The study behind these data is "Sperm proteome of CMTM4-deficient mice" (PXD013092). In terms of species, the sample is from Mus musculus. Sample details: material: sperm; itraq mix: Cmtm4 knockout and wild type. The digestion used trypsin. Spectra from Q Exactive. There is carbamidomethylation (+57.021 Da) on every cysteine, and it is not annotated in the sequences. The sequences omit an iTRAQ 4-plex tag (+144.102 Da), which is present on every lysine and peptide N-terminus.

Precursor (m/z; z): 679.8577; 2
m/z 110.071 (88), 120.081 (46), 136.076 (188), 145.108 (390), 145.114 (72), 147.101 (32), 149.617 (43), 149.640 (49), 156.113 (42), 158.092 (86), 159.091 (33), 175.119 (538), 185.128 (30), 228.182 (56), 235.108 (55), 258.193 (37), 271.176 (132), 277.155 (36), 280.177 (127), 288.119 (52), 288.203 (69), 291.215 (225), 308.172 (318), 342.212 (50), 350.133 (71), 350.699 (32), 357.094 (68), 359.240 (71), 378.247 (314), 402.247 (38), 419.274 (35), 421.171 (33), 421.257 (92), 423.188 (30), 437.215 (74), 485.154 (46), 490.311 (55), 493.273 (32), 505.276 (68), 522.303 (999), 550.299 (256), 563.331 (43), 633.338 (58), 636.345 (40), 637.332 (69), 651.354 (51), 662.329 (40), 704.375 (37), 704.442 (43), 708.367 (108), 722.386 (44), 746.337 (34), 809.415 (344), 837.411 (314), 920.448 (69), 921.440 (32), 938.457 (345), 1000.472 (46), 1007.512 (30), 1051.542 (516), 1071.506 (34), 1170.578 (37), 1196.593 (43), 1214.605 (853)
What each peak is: 175.119 y1 | 288.203 y2 | 359.240 y3 | 522.303 y4 | 637.332 y5 | 708.367 y6 | 809.415 y7 | 938.457 y8 | 1051.542 y9 | 308.172 b1 | 421.257 b2 | 550.299 b3 | 722.386 b5 | 837.411 b6 | 1000.472 b7 | 1071.506 b8 | 158.092 y1-NH3 | 271.176 y2-NH3 | 342.212 y3-NH3 | 505.276 y4-NH3 | 920.448 y8-H2O | 633.338 b4-H2O | 704.375 b5-H2O | 280.177 a1 | 185.128 internal AI | 235.108 internal YA | 288.119 internal TAD | 350.133 internal ADY | 421.171 internal ADYA | 136.076 Y immonium | 145.108 intact tag
Assignment: YLETADYAIR
Estimated confidence: 99%
PTMs: only the fixed ones
Calculated mass: 1357.7000 Da
Intensity explained: 67%
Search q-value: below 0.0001
Protein's organism: Mus musculus